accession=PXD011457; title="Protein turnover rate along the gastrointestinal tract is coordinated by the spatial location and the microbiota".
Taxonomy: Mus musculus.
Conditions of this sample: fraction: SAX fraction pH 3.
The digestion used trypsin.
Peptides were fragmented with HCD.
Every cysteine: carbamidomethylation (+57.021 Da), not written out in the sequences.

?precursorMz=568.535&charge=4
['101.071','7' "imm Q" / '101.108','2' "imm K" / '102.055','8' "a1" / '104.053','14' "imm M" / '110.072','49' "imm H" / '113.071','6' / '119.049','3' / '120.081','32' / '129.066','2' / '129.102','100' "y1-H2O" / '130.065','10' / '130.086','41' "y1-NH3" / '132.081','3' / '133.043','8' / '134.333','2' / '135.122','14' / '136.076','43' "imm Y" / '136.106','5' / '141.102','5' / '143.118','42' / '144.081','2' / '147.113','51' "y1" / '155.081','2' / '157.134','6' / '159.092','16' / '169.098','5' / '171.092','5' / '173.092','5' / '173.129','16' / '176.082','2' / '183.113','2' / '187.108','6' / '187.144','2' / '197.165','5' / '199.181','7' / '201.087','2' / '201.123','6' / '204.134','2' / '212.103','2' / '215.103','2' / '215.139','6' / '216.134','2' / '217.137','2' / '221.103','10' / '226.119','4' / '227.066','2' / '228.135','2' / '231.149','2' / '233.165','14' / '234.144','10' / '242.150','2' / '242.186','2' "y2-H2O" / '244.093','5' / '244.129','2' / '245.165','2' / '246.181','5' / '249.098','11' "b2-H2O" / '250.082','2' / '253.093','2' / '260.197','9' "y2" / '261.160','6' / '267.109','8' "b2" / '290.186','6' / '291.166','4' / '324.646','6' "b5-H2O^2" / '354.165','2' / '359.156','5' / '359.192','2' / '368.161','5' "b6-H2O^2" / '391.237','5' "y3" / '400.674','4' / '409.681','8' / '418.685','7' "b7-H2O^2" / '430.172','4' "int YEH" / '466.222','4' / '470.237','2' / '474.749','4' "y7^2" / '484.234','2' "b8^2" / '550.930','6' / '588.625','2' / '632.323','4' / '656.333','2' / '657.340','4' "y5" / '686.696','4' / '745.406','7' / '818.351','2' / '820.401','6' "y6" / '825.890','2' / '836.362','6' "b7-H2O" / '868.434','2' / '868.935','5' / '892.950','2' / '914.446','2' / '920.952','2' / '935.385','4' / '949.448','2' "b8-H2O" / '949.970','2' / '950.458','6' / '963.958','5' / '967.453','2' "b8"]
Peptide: EHQRDSTLLQDKYEHMLK, probability 0.90
Modifications: none; Calculated mass: 2270.1114 Da; Explained intensity: 50%; Cleavages seen: 8 of 17; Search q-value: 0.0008; Observed mass: 2270.111 Da